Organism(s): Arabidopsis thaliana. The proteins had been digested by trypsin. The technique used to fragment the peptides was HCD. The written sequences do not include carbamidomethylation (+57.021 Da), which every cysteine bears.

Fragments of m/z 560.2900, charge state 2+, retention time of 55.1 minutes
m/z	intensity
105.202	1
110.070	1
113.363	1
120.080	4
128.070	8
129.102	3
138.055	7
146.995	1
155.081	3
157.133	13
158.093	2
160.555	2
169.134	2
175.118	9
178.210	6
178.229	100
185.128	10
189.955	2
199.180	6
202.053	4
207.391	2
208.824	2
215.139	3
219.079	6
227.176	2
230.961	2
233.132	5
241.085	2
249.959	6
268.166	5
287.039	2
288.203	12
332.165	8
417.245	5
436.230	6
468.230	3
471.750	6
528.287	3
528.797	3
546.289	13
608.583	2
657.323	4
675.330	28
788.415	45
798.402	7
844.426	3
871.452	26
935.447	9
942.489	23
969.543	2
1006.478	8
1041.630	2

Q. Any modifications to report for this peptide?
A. Yes. Present: oxidation on M3.

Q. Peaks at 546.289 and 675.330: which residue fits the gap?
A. A difference of 129.041 is observed; it matches glutamate (E), residue mass 129.043.

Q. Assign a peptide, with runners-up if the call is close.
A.
#1 IAM[Oxidation]LEEELR (almost certain, 99%)

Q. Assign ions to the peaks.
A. 175.118 is y1; 288.203 is y2; 417.245 is y3; 546.289 is y4; 675.330 is y5; 788.415 is y6; 935.447 is y7; 468.230 is y7(2+); 1006.478 is y8; 185.128 is b2; 332.165 is b3; 158.093 is y1-NH3; 657.323 is y5-H2O; 871.452 is y7-CH4SO; 436.230 is y7-CH4SO(2+); 942.489 is y8-CH4SO; 268.166 is b3-CH4SO; 157.133 is a2; 528.287 is p-CH4SO(2+)

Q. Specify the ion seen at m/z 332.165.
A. m/z 332.165 represents b3, namely the first 3 residues (IAM), charge 1+.

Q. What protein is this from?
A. Serine/threonine-protein kinase TOUSLED (TOUSLED, Q39238), residues 209 to 217; it is shared, with other genes numbering 1.

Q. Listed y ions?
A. y1, y2, y3, y4, y5, y6, y7 and y8.

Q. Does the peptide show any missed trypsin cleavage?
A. No missed cleavages.